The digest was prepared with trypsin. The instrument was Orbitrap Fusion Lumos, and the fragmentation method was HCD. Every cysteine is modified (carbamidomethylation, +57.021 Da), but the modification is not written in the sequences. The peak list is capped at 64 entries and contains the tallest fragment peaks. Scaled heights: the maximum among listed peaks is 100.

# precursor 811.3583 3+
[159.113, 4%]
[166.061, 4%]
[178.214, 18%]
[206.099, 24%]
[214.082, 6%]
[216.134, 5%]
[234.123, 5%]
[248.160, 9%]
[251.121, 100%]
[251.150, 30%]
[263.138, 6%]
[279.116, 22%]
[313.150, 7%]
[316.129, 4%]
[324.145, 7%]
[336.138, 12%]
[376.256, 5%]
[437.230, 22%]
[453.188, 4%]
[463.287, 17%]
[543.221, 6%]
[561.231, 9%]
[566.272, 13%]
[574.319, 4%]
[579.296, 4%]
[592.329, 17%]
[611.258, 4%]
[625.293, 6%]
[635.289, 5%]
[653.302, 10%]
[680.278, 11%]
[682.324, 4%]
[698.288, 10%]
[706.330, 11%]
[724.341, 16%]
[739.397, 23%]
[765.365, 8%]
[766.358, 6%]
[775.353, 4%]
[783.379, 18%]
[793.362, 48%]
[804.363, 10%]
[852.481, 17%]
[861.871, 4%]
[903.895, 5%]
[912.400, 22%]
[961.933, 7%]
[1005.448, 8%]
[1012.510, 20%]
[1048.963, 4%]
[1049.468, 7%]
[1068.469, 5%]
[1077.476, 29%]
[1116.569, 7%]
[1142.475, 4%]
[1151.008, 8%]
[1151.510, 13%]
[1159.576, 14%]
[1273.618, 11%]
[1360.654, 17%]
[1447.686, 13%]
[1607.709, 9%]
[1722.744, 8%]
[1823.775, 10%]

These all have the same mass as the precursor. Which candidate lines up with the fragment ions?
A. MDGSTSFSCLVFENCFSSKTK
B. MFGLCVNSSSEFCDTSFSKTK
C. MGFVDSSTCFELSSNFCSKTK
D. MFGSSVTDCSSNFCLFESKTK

It is D, MFGSSVTDCSSNFCLFESKTK.

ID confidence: high
Identified fragments:
* 248.160 = y2
* 376.256 = y3
* 463.287 = y4
* 592.329 = y5
* 739.397 = y6
* 852.481 = y7
* 1012.510 = y8
* 1159.576 = y9
* 1273.618 = y10
* 1360.654 = y11
* 1447.686 = y12
* 724.341 = y12^2+
* 1607.709 = y13
* 804.363 = y13^2+
* 1722.744 = y14
* 861.871 = y14^2+
* 1823.775 = y15
* 912.400 = y15^2+
* 961.933 = y16^2+
* 1005.448 = y17^2+
* 1048.963 = y18^2+
* 1077.476 = y19^2+
* 1151.008 = y20^2+
* 279.116 = b2
* 336.138 = b3
* 574.319 = y5-18
* 1068.469 = y19-18^2+
* 251.121 = a2
* 216.134 = SK internal
* 1049.468 = y18^2+ M+1
* 1151.510 = y20^2+ M+1